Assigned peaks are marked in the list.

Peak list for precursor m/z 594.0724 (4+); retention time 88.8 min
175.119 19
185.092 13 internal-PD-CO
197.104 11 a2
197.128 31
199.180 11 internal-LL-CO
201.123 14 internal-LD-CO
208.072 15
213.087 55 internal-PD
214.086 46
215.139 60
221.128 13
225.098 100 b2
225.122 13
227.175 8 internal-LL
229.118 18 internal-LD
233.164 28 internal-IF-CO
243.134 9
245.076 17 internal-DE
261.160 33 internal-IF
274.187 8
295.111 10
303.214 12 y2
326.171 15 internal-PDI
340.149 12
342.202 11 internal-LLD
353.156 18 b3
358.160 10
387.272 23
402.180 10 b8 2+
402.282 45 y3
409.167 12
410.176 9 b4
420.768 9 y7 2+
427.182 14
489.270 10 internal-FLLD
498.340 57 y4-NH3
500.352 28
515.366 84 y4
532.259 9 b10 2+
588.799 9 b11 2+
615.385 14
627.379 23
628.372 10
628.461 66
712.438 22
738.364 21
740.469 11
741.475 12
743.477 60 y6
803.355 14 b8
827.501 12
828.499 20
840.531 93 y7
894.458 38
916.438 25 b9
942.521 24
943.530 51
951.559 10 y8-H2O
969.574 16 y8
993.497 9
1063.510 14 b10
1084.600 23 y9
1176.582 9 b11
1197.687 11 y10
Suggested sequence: SHQGANHAIFLLDEPDIIVRK (almost certain)
Modified residues: none
Intensity explained: 57%
Bond coverage: 14 of 20
Source protein: Tryptophan--tRNA ligase (trpS, A0ABD7CDE8)
Location: 199-219
Species: Helicobacter pylori
Observed mass: 2372.260 Da
Probable co-eluting peptide: EIDSLEPLIR (2+, m/z 592.83): y1 175.119, b2 243.134, b3 358.160, y5 627.379, y6 740.469, y7 827.501, y8 942.521

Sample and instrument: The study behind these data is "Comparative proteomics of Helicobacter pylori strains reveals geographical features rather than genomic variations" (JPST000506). The sample: organism: Helicobacter pylori. Cleavage enzyme: trypsin.